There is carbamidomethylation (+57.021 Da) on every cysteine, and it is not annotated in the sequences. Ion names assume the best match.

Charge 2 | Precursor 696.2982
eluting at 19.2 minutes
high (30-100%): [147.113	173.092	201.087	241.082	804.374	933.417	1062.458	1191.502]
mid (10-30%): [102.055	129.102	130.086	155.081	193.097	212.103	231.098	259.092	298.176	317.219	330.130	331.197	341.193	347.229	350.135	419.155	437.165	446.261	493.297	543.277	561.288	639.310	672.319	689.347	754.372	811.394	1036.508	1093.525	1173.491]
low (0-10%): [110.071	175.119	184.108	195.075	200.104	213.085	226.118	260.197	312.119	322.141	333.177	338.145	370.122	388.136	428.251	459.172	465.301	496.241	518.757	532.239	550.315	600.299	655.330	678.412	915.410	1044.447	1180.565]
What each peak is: imm(E) = 102.055, y1-18 = 129.102, y1-17 = 130.086, y1 = 147.113, a2 = 173.092, b2 = 201.087, int EE-28 = 231.098, int EE-18 = 241.082, int EE = 259.092, y2 = 260.197, b3-18 = 312.119, y3 = 317.219, b3 = 330.130, int EEE-18 = 370.122, int EEE = 388.136, y4-18 = 428.251, y4 = 446.261, b4 = 459.172, y5-18 = 543.277, y5 = 561.288, y6-17 = 672.319, y6 = 689.347, y7 = 804.374, y8-18 = 915.410, y8 = 933.417, y9-18 = 1044.447, y9 = 1062.458, y10-18 = 1173.491, y10 = 1191.502
Proposed peptide: AEEEEDQDEGIK
Chance of being right: 0.99
Theoretical neutral mass: 1390.5736 Da | Precursor error: +5.9 ppm | Bond coverage: 10 of 11 | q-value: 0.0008 | Protein: Nectin-4 (NECTIN4, Q96NY8) | Organism: Homo sapiens

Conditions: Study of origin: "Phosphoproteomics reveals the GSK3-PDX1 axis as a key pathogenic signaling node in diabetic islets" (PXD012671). Species in the dataset: Homo sapiens and Mus musculus. Experimental condition: material: pancreatic islets. The peptides come from proteins digested with trypsin. Instrument: Q Exactive (fragmentation by HCD).